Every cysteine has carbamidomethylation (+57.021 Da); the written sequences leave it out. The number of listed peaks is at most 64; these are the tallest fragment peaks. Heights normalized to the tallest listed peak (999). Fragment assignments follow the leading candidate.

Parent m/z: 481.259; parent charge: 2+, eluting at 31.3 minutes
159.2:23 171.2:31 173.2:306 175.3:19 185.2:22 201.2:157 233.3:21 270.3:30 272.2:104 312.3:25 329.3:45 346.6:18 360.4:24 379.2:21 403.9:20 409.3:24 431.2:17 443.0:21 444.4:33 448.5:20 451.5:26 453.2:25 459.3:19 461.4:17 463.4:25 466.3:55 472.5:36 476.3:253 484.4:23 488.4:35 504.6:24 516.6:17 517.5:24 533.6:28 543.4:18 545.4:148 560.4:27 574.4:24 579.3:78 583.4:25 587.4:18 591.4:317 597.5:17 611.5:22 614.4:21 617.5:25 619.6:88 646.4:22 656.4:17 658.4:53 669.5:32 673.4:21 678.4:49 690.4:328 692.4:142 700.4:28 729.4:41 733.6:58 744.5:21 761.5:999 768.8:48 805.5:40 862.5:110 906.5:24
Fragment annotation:
mz,ion
175.3,y1 +R
329.3,y3 +GP
476.3,y4 +F
591.4,y5 +D
690.4,y6 +V
761.5,y7 +A
201.2,b2 +SL
312.3,y3-NH3
574.4,y5-NH3
744.5,y7-NH3
173.2,a2
272.2,y2 or b3
Suggested sequence: SLAVDFGPR (confidence 99%)
Measured neutral mass: 960.503 Da
Order not fixed by the main ion series: S1-L2, G7-P8

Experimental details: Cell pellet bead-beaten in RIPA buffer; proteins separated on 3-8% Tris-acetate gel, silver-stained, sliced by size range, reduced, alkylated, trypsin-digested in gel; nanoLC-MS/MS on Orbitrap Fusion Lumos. Sample details: run type: fraction series; organism: Candidatus Nanohaloarchaeum antarcticus with Halorubrum lacusprofundi (enrichment co-culture); material: cells (whole cell protein extract); extract: SDS-PAGE gel slice, in-gel trypsin digest; fraction: gel slice below 52 kDa. Digestion enzyme: trypsin. The instrument in this experiment was Orbitrap Fusion Lumos. Expect fragment mass errors of up to 0.5 m/z.